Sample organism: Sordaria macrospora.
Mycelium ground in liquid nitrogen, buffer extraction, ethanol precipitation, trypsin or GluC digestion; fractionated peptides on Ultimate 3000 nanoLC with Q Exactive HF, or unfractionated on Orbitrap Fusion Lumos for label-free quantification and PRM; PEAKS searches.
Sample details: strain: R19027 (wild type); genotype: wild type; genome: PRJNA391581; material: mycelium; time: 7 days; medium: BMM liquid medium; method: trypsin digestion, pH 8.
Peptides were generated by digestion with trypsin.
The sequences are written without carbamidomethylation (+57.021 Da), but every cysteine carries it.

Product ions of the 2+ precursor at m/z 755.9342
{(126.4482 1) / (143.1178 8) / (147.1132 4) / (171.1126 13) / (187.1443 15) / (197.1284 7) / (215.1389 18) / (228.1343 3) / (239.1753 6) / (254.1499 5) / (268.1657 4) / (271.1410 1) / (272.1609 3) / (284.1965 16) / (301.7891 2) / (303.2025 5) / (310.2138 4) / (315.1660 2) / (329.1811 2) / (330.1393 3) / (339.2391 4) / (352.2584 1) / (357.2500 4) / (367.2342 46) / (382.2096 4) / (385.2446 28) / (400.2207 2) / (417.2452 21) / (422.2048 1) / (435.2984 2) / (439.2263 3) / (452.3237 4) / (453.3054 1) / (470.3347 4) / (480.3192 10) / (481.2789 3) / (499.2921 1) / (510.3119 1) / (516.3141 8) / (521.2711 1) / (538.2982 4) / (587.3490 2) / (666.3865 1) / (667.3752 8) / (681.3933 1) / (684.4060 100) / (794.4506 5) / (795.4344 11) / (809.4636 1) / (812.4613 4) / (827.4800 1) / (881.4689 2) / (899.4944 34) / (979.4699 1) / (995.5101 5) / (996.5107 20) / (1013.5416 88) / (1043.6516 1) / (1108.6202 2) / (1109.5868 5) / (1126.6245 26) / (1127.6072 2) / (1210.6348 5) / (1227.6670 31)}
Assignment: GLITINSQPAVNGVK
Chance of being right: 99%
Modifications: none
Molecular formula: C66H115N19O21
Calculated monoisotopic mass: 1509.8515 Da
Bonds covered: 12 of 14
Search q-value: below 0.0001
From protein: MTHFR SAM-binding regulatory domain-containing protein (SMACR_00862, A0A8S9A7I5)
Taxon: Sordaria macrospora
Neutral mass: 1509.854 Da
Ions assigned:
684.4060 → y7
1013.5416 → y10
367.2342 → b4-H2O
899.4944 → y9
1227.6670 → y12
385.2446 → b4
1126.6245 → y11
417.2452 → y4
996.5107 → y10-NH3
215.1389 → int(IT)
284.1965 → b3
187.1443 → int(IT-CO)
171.1126 → b2
795.4344 → y8-NH3
480.3192 → b5-H2O
667.3752 → y7-NH3
143.1178 → a2
516.3141 → y5
197.1284 → int(IT-H2O)
1109.5868 → y11-NH3
303.2025 → y3
1210.6348 → y12-NH3
538.2982 → int(PAVNGV)
147.1132 → y1
812.4613 → y8
382.2096 → int(PAVN)
268.1657 → int(PAV)
357.2500 → a4
330.1393 → int(NSQ)
439.2263 → int(PAVNG)
228.1343 → int(IN)
329.1811 → int(TIN)
587.3490 → y6
315.1660 → int(INS)
1108.6202 → y11-H2O
400.2207 → y4-NH3
271.1410 → int(VNG)
681.3933 → b7-H2O
499.2921 → y5-NH3